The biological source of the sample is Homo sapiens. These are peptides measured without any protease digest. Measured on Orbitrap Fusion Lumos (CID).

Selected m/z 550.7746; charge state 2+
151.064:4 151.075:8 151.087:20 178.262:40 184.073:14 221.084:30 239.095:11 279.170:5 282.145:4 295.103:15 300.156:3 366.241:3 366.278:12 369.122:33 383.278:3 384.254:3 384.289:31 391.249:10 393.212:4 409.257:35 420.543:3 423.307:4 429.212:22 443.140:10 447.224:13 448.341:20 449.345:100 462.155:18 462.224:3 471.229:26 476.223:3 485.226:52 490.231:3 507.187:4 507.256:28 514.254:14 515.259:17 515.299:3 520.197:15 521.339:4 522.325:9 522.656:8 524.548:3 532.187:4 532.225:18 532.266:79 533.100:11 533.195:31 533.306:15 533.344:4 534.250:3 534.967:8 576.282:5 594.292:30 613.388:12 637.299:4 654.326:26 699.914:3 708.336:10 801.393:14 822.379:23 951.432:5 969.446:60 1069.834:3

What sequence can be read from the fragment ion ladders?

The 2+ precursor at m/z 550.7746 corresponds to a neutral mass of 1099.535 Da.

y-ion series, C-terminus onward, starting at 19.018 (water plus a proton):
y2 279.170: +260.152 = a gap that fits F + L/I (order open)
y3 393.212: +114.042 = N
y4 507.256: +114.044 = N
y5 654.326: +147.070 = F
y6 801.393: +147.067 = F
Remaining mass between the last y ion and MH+: 299.15 = a gap that fits L/I + W (order open)

b-ion ladder, read starting at the N-terminus, from a single proton (1.007):
b? 300.156: +299.149 = a gap that fits L/I + W (order open)
b? 447.224: +147.068 = F
b? 594.292: +147.068 = F
b? 708.336: +114.044 = N
b? 822.379: +114.043 = N
b? 969.446: +147.067 = F
From the end of the b ladder to the whole peptide (MH+, less water): 113.09 = L/I

What the steps support is (299.149 Da)FFNNFL; they leave the rest open. Any L could be I.

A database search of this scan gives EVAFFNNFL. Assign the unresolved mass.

EVA weighs 299.148, for the gap of 299.149.
Its calculated mass is 1099.534 Da, and the precursor gives 1099.535.

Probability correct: 0.99
Marked peaks:
279.170 y2
282.145 b3-H2O
300.156 b3
393.212 y3
429.212 b4-H2O
447.224 b4
490.231 y4-NH3
507.256 y4
576.282 b5-H2O
594.292 b5
637.299 y5-NH3
654.326 y5
708.336 b6
801.393 y6
822.379 b7
951.432 b8-H2O
969.446 b8